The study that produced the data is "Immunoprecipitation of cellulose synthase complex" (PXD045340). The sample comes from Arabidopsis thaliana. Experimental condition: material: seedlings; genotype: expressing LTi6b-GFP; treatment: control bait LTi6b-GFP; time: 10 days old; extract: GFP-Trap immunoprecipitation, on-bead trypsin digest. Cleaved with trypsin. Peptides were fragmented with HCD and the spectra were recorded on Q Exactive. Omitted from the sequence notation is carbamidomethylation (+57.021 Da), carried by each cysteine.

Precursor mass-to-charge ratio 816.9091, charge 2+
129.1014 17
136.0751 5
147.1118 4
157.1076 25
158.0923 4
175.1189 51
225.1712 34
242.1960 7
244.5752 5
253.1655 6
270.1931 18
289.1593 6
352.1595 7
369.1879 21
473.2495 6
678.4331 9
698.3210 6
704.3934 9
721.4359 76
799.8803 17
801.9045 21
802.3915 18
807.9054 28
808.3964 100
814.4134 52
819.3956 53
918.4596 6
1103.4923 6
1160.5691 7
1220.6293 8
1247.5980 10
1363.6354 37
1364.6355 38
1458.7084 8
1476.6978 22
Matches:
1) RLPYSSDVNQSPNR (very strong, 99%)
Elemental formula: C68H109N23O24; Theoretical neutral mass: 1631.8016 Da; Mass error: +1.3 ppm; Precursor neutral mass: 1631.804 Da
Fragment matches:
129.1014 17 n/a
136.0751 5 immonium Y
147.1118 4 n/a
157.1076 25 y_1-H2O
158.0923 4 y_1-NH3
175.1189 51 y_1
225.1712 34 n/a
242.1960 7 a_2
244.5752 5 n/a
253.1655 6 b_2-NH3
270.1931 18 b_2
289.1593 6 y_2
352.1595 7 n/a
369.1879 21 y_3-NH3
473.2495 6 y_4
678.4331 9 n/a
698.3210 6 y_6-NH3
704.3934 9 n/a
721.4359 76 n/a
799.8803 17 n/a
801.9045 21 n/a
802.3915 18 n/a
807.9054 28 precursor-H2O^2
808.3964 100 precursor-NH3^2
814.4134 52 y_7
819.3956 53 b_7
918.4596 6 b_8
1103.4923 6 y_10
1160.5691 7 b_10
1220.6293 8 n/a
1247.5980 10 b_11
1363.6354 37 y_12
1364.6355 38 y_12 M+1
1458.7084 8 b_13
1476.6978 22 y_13